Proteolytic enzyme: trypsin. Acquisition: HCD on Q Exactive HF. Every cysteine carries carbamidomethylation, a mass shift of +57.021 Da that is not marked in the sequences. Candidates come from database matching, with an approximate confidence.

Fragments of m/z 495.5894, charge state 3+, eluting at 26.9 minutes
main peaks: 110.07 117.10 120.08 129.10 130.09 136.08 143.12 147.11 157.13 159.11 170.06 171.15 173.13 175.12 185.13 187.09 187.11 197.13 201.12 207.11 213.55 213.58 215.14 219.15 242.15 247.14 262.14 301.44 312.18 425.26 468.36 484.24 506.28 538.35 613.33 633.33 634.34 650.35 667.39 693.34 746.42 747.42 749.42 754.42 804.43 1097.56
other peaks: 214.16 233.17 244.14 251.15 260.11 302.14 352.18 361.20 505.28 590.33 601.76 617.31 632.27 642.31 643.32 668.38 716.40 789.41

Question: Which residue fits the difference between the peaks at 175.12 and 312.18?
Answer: Subtraction gives 137.06, which matches the residue mass of histidine (H) (137.06).

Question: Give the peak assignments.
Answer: 175.12 -> y1 +R, 312.18 -> y2 +H, 425.26 -> y3 +I, 538.35 -> y4 +L, 667.39 -> y5 +E, 754.42 -> y6 +S, 1097.56 -> y9 +EDV, 613.33 -> y10^2 +K, 693.34 -> y11^2 +C, 260.11 -> b2 +VC, 632.27 -> b5 +KED, 650.35 -> y5-NH3, 302.14 -> internal DVS, 110.07 -> immonium H

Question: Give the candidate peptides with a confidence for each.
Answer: VCKEDVSELIHR
Conf.: 99%